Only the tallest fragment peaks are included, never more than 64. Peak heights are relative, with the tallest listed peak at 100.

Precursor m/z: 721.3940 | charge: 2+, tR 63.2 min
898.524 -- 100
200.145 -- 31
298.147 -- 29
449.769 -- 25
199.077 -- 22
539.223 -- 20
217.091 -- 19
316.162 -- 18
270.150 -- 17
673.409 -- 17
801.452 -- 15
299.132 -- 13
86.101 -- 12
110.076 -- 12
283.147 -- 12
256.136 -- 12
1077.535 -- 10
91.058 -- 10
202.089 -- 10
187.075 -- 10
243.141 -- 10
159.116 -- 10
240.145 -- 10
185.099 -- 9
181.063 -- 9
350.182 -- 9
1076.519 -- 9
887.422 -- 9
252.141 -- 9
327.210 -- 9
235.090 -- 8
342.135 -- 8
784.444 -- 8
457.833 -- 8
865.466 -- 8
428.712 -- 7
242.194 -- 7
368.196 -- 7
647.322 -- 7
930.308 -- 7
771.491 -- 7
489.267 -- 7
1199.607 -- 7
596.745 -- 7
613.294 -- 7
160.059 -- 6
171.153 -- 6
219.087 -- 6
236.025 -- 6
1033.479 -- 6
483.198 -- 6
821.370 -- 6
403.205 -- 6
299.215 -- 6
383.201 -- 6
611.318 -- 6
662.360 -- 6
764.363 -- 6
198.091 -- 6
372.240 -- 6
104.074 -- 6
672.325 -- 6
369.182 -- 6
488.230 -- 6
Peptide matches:
- ESVLDPQGQTVLR	very likely, 90%
Monoisotopic mass: 1440.7573 Da | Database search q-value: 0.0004 | Neutral mass: 1440.773 Da | Order not shown by the fragments: E1-S2, L4-D5, G8-R13
Peak labels:
898.524  y8
298.147  b3-H2O
449.769  y8++
199.077  b2-H2O
217.091  b2
316.162  b3
673.409  y6
801.452  y7
283.147  internal PQG
784.444  y7-NH3
611.318  internal PQGQTV

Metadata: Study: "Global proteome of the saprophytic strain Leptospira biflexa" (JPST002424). The study catalogues the global proteome of the saprophytic spirochete Leptospira biflexa serovar Patoc strain Patoc 1 (Paris). It compares the proteome with that of pathogenic Leptospira interrogans by orthology analysis. The runs are gel sections of SDS-PAGE lanes of L. biflexa protein samples. The sample: organism: Leptospira biflexa; strain: serovar Patoc strain Patoc 1 (Paris); fraction: gel section 9. Digestion enzyme: trypsin. The instrument used was Q Exactive.